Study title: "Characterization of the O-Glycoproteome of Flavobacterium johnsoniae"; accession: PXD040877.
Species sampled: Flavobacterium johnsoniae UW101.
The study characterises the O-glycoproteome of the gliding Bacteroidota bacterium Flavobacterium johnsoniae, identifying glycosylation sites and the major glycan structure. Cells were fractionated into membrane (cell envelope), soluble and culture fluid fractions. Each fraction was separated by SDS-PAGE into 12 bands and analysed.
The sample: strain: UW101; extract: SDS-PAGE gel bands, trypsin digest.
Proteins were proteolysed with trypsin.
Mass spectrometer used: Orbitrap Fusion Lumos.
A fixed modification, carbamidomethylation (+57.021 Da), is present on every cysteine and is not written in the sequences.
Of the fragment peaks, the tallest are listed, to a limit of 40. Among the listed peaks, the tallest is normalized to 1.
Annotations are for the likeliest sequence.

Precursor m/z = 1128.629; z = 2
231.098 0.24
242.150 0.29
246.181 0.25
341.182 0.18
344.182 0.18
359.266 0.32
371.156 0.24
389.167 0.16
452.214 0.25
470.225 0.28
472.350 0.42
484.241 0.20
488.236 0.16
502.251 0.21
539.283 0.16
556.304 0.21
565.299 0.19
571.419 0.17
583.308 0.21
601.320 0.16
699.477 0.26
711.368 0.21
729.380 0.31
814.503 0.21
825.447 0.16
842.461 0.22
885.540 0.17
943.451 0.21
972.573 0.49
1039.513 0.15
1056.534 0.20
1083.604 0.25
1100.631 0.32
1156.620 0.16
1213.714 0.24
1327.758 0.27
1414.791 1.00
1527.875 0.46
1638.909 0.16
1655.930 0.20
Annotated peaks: TE internal 231.098 | LQ internal 242.150 | y2 246.181 | b4-H2O 341.182 | TEL internal 344.182 | y3 359.266 | GTTE internal 389.167 | b5-H2O 470.225 | y4 472.350 | b5 488.236 | y5 571.419 | b6-H2O 583.308 | b6 601.320 | y6 699.477 | b7-H2O 711.368 | b7 729.380 | y7 814.503 | b8 842.461 | y8 885.540 | y9 972.573 | y10-NH3 1083.604 | y10 1100.631 | b11 1156.620 | y11 1213.714 | y12 1327.758 | y13 1414.791 | y14 1527.875 | y15-NH3 1638.909 | y15 1655.930
Candidate: VGTTELQISNLQSADQVLLVK 99%
Elemental formula: C98H170N26O34 | Calculated mass: 2255.2373 Da | Intensity explained: 78% | Backbone bonds with an ion: 15 of 20 | Source protein: PA14 domain-containing protein (Fjoh_0806, A5FLT6) | Residues: 1315-1335 | Organism: Flavobacterium johnsoniae | Observed mass: 2255.243 Da | Order taken from the database: V1-E5, V20-K21